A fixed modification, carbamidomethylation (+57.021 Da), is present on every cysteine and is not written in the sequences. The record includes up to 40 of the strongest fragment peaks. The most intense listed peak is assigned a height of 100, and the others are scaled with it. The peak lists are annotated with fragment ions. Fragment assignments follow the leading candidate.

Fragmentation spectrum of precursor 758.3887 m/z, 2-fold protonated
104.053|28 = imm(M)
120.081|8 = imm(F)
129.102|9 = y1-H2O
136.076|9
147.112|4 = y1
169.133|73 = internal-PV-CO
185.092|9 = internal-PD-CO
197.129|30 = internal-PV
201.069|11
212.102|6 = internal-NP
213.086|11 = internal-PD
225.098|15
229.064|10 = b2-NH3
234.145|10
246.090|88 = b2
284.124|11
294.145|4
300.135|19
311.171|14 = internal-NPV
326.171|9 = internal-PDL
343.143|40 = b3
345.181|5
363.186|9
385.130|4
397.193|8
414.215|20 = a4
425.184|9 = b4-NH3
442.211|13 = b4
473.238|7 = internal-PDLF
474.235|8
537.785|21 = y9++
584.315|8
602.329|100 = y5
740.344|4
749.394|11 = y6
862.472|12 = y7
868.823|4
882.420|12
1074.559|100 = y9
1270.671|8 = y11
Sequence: MNPVPDLFPPNFK (confidence 99%)
Mods: none
Molecular formula: C72H106N16O18S
Error: +2.4 ppm
Matched intensity: 82%
Cleavages seen: 7 of 12
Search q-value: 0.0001
Measured neutral mass: 1514.763 Da
Order not shown by the fragments: M1-N2, P5-D6, P9-F12

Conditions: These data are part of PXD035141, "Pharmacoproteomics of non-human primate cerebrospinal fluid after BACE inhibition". The sample is from Macaca mulatta. Sample details: material: cerebrospinal fluid. Peptides were generated by digestion with trypsin. Instrument used: Q Exactive. Fragmentation used: HCD.